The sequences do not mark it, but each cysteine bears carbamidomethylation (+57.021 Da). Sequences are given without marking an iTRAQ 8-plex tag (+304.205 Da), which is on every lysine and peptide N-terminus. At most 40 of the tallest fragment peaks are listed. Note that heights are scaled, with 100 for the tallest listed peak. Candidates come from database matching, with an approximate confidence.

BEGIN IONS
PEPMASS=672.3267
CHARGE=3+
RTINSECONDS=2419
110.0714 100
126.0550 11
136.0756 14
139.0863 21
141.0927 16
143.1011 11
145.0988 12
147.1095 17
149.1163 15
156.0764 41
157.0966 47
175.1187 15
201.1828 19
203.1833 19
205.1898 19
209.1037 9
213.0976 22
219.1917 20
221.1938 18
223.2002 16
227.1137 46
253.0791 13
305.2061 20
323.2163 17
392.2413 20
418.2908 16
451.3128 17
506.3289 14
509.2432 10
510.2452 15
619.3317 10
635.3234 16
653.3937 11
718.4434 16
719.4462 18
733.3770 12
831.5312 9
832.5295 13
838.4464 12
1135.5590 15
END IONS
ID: GEQNM(ox)PSEFNVWTR
Conf.: strong, 90%
Mods: oxidation on M5
Formula: C80[13C]7H131N24[15N]O28S
Calculated mass: 2013.9521 Da
Precursor mass error: +3.0 ppm
Bonds covered: 4 of 13
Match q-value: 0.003
Protein: Putative filamin-A isoform X4 (C7M84_021889, A0A3R7Q393)
Protein positions: 524-537
Measured neutral mass: 2013.958 Da
Residues whose order the peaks leave open: G1-Q3, P6-T13
Peaks accounted for: 175.1187: y(1), 1135.5590: y(9), 619.3317: b(3), 733.3770: b(4)

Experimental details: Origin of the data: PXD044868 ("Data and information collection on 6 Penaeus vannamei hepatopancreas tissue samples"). Species sampled: Penaeus vannamei. Conditions of this sample: material: hepatopancreas; treatment: white spot syndrome virus infection; time: 12 h post infection. The protease here was trypsin. The mass spectrometer used for acquisition was Q Exactive HF.